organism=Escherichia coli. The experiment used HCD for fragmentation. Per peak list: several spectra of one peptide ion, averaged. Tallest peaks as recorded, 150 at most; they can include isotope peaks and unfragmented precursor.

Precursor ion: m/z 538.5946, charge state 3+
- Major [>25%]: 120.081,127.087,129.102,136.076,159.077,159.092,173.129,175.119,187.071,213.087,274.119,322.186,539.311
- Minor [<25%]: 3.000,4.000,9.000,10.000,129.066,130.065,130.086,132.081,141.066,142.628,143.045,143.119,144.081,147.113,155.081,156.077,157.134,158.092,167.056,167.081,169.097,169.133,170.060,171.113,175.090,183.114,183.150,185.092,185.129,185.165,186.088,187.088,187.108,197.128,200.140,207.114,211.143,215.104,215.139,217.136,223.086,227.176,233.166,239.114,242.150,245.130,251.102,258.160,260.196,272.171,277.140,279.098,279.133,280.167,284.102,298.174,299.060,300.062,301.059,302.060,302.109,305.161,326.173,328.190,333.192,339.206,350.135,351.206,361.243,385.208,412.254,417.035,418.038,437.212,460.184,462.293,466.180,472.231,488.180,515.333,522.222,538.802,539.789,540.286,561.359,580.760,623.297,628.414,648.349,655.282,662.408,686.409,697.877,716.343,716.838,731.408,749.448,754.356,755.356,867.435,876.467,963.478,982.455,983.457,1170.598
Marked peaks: y1 +K (147.113) | y2 +L (260.196) | y3 +T (361.243) | y4 +T (462.293) | y5 +V (561.359) | y6 +T (662.408) | y7 +S (749.448) | b2 +DA (187.071) | b4 +DW (488.180) | y1-H2O (129.102) | y1-NH3 (130.086) | a2 (159.077) | a4 (460.184) | Imm-Y (136.076) | Imm-W (159.092)
Best candidate: DADWVDYSTVTTLK 99%
Mods: none; Chemical formula: C72H108N16O26; Bond coverage: 9 of 13; Stretches of unproven order: D1-A2, D3-W4, V5-Y7